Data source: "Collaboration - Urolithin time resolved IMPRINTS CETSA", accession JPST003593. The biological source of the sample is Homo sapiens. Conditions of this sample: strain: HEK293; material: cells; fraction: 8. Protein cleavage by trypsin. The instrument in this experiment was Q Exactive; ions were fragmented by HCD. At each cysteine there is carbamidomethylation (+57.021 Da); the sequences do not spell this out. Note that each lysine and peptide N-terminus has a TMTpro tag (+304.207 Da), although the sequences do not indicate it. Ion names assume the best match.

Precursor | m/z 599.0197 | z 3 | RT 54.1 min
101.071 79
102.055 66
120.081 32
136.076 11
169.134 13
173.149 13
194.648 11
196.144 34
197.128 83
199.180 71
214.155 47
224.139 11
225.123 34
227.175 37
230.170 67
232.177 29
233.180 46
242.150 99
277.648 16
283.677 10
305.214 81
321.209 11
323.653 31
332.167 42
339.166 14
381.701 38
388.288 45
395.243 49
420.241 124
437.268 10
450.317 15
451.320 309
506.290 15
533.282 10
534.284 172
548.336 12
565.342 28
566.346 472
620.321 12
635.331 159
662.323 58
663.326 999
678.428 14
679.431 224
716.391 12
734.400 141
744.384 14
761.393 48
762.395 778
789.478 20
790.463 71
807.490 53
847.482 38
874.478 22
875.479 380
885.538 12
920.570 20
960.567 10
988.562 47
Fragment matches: 451.320 (y1 +K) | 566.346 (y2 +D) | 283.677 (y2^2+) | 679.431 (y3 +I) | 807.490 (y4 +Q) | 920.570 (y5 +L) | 420.241 (b1 +D) | 534.284 (b2 +N) | 663.326 (b3 +E) | 762.395 (b4 +V) | 875.479 (b5 +L) | 988.562 (b6 +L) | 548.336 (y2-18) | 789.478 (y4-18) | 790.463 (y4-17) | 395.243 (y4-18^2+) | 744.384 (b4-18) | 506.290 (a2) | 635.331 (a3) | 734.400 (a4) | 847.482 (a5) | 960.567 (a6) | 199.180 (internal-LL-28) | 214.155 (internal-LQ-28) | 227.175 (internal-LL) | 242.150 (internal-LQ) | 101.071 (imm(Q)) | 102.055 (imm(E)) | 305.214 (cleaved tag)
Sequences that fit:
1) DNEVLLQIDK | 0.99
Mods: only the fixed ones; Elemental formula: C67[13C]14H137N15[15N]4O25; Calculated mass: 1794.0384 Da; Precursor mass error: -0.6 ppm; Explained intensity: 85%; Cleavages seen: 9 of 9; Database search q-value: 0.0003; Protein: TBC1 domain family member 13 (TBC1D13, Q9NVG8); Position in protein: 116-125; Precursor neutral mass: 1794.037 Da; Stretches of unproven order: none